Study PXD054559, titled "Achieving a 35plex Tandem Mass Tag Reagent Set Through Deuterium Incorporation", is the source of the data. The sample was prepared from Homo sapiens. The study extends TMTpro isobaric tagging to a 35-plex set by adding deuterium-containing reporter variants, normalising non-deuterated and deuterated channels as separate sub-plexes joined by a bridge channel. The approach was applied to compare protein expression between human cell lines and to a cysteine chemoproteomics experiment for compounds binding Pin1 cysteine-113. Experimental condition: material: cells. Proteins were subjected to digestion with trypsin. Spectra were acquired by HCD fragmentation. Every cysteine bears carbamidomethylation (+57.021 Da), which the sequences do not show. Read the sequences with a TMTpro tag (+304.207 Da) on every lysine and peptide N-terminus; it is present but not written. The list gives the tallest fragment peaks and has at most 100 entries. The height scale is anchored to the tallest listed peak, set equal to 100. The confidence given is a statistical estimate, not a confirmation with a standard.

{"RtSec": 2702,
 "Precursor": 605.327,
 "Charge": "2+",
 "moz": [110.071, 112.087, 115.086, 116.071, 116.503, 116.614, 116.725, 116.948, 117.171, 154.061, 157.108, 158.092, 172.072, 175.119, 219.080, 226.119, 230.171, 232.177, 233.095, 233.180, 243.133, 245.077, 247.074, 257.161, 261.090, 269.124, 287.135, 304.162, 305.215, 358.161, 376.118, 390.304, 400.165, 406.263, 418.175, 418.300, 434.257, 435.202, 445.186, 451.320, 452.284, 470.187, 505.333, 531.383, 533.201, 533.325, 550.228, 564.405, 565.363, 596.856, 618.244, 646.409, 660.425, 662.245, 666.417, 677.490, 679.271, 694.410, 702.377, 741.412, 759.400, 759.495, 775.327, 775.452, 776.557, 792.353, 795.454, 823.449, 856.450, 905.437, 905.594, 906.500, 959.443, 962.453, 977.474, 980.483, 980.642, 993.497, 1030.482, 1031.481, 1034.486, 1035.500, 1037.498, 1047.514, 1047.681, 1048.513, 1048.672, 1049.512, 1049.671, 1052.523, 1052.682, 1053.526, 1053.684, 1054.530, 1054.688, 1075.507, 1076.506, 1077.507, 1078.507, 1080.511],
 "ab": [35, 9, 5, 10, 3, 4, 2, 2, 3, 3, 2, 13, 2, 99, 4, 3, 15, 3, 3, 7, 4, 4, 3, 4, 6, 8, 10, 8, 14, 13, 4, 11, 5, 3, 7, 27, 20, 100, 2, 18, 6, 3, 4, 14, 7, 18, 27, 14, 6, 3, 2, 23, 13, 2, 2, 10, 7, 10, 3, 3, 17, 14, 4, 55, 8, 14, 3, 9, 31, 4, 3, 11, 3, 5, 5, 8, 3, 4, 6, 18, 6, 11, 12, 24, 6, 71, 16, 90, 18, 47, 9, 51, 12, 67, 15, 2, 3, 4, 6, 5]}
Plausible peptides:
#1 ILEDMER - 99%
Mods: only the fixed ones | Formula: C45[13C]7H89N11[15N]2O17S | Bond coverage: 6 of 6 | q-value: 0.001 | Protein match: UDP-N-acetylhexosamine pyrophosphorylase-like protein 1 (UAP1L1, Q3KQV9) | Protein positions: 238-244 | Species: Homo sapiens | Precursor neutral mass: 1208.639 Da | Residues whose order the peaks leave open: none
Fragment annotation: {"y3": 435.202, "y1": 175.119, "b4": 775.452, "y4": 550.228, "b1": 418.300, "y6": 792.353, "cleaved tag": 305.215, "b2": 531.383, "int(LED)": 358.161, "y1-NH3": 158.092, "b3": 660.425, "a1": 390.304, "b5": 906.500, "y2-NH3": 287.135, "imm. R-NH3": 112.087, "y2": 304.162, "y4-NH3": 533.201, "y3-NH3": 418.175, "y5": 679.271, "int(EDM)": 376.118, "y6-NH3": 775.327, "y1-H2O": 157.108, "y5-NH3": 662.245}